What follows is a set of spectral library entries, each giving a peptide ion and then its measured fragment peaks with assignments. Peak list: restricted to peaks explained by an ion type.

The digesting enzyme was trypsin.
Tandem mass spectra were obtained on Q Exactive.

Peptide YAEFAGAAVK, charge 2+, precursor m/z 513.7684
[102.0558, 6] Imm-E
[120.0815, 12] Imm-F
[129.1030, 17] y(1)-H2O
[130.0867, 8] y(1)-NH3
[136.0761, 100] Imm-Y
[147.1134, 16] y(1)
[200.1034, 12] int AGA
[207.1134, 41] a(2)
[235.1083, 17] b(2)
[246.1824, 6] y(2)
[271.1408, 8] int AGAA
[299.1721, 4] int GAAV
[317.2194, 6] y(3)
[330.1457, 3] int AEF-H2O
[347.1715, 1] int FAGA
[348.1537, 1] int AEF
[364.1512, 1] b(3)
[388.2560, 2] y(4)
[445.2751, 7] y(5)
[516.3171, 8] y(6)
[663.3818, 7] y(7)
[792.4269, 3] y(8)
[863.4589, 5] y(9)
Estimated probability: 99%

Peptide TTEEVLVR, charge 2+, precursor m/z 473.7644
[102.0554, 23] Imm-E
[175.1073, 35] a(2)
[175.1191, 48] y(1)
[185.0921, 35] b(2)-H2O
[185.1652, 7] int VL-CO
[201.1234, 6] int EV-CO
[203.1033, 34] b(2)
[213.0874, 10] int TE-H2O
[213.1597, 11] int VL
[229.1182, 7] int EV
[231.0975, 10] int TE
[241.0806, 4] int EE-H2O
[257.1610, 14] y(2)-NH3
[259.0931, 14] int EE
[274.1878, 15] y(2)
[314.1356, 3] b(3)-H2O
[340.1508, 7] int EEV-H2O
[342.2040, 3] int EVL
[358.1619, 13] int EEV
[360.1397, 2] int TEE
[370.2441, 10] y(3)-NH3
[387.2720, 36] y(3)
[443.1744, 2] b(4)-H2O
[469.3114, 1] y(4)-NH3
[471.2447, 2] int EEVL
[486.3394, 45] y(4)
[597.3698, 8] y(5)-H2O
[598.3621, 3] y(5)-NH3
[615.3826, 70] y(5)
[726.4086, 15] y(6)-H2O
[744.4263, 100] y(6)
[845.4760, 16] y(7)
Estimated probability: 99%

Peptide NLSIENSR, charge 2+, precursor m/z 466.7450
[112.0874, 5] Imm-R-NH3
[158.0927, 9] y(1)-NH3
[173.1288, 17] int LS-CO
[175.1194, 22] y(1)
[183.1134, 28] int LS-H2O
[200.1400, 77] a(2)
[201.1237, 7] int LS
[202.0836, 2] int NS
[210.1237, 1] b(2)-H2O
[211.1082, 11] b(2)-NH3
[215.1396, 1] int IE-CO
[216.0978, 1] int EN-CO
[226.0824, 2] int EN-H2O
[228.1349, 14] b(2)
[243.1344, 1] int IE
[244.0936, 4] int EN
[245.1245, 5] y(2)-NH3
[262.1511, 4] y(2)
[297.1564, 6] b(3)-H2O
[315.1673, 1] b(3)
[359.1671, 7] y(3)-NH3
[376.1956, 14] y(3)
[487.2261, 3] y(4)-H2O
[488.2131, 3] y(4)-NH3
[505.2370, 22] y(4)
[618.3217, 25] y(5)
[687.3477, 8] y(6)-H2O
[705.3552, 100] y(6)
[818.4424, 4] y(7)
Estimated probability: 99%

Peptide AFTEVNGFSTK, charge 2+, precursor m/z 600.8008
[120.0816, 100] Imm-F
[129.1030, 8] y(1)-H2O
[130.0868, 5] y(1)-NH3
[147.1132, 10] y(1)
[191.1184, 53] a(2)
[203.1035, 22] int TE-CO
[213.0875, 9] int TE-H2O
[214.1189, 1] int VN
[219.1135, 16] b(2)
[221.1294, 2] int FT-CO
[230.1512, 3] y(2)-H2O
[231.0970, 12] int TE
[248.1612, 8] y(2)
[249.1249, 3] int FT
[271.1419, 2] int VNG
[302.1505, 5] b(3)-H2O
[317.1821, 1] y(3)-H2O
[319.1415, 6] int NGF
[320.1612, 3] b(3)
[330.1671, 2] int TEV
[335.1937, 19] y(3)
[431.1967, 1] b(4)-H2O
[482.2621, 5] y(4)
[539.2856, 11] y(5)
[636.3024, 4] y(6)-NH3
[653.3278, 19] y(6)
[752.3956, 21] y(7)
[863.4304, 4] y(8)-H2O
[881.4408, 10] y(8)
[982.4889, 16] y(9)
Estimated probability: 99%